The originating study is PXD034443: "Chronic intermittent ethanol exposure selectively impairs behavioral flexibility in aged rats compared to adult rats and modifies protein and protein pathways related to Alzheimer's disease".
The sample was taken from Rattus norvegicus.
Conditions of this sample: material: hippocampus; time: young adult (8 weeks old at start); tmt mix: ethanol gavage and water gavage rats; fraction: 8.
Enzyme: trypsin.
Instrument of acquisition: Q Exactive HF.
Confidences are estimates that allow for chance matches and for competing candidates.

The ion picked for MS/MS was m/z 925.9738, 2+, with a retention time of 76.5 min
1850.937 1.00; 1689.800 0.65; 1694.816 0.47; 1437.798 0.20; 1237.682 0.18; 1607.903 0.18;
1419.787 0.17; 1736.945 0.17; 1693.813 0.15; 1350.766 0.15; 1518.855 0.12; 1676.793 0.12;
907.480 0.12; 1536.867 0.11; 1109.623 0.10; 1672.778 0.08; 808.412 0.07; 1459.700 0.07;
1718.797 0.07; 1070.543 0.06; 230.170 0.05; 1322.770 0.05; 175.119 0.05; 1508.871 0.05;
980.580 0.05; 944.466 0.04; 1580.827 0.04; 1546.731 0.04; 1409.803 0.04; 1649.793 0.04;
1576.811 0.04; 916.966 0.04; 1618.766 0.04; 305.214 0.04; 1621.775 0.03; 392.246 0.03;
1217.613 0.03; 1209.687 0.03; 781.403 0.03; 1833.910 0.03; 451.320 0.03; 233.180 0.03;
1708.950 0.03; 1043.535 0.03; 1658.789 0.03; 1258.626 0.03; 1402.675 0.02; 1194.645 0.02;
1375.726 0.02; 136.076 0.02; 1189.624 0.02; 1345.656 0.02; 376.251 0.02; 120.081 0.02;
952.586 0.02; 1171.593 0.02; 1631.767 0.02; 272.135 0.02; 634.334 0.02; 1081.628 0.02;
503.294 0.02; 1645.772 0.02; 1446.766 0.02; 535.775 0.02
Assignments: 175.119 [y1]; 503.294 [y4]; 634.334 [y5]; 781.403 [y6]; 944.466 [y7]; 1043.535 [y8]; 1171.593 [y9]; 1258.626 [y10]; 1345.656 [y11]; 1402.675 [y12]; 1459.700 [y13]; 392.246 [b1]; 808.412 [b6]; 907.480 [b7]; 1070.543 [b8]; 1217.613 [b9]; 272.135 [y2-NH3]; 1189.624 [a9]; 916.966 [prec-H2O 2+]; 1850.937 [prec]; 120.081 [F immonium]; 136.076 [Y immonium]; 305.214 [tag ion]
Peptide candidates:
  [TMTpro]-SGGSSQVYFMTLNR - probable, 90%
Calculated mass: 1849.9317 Da
Precursor mass error: +0.7 ppm
Bonds covered: 11 of 13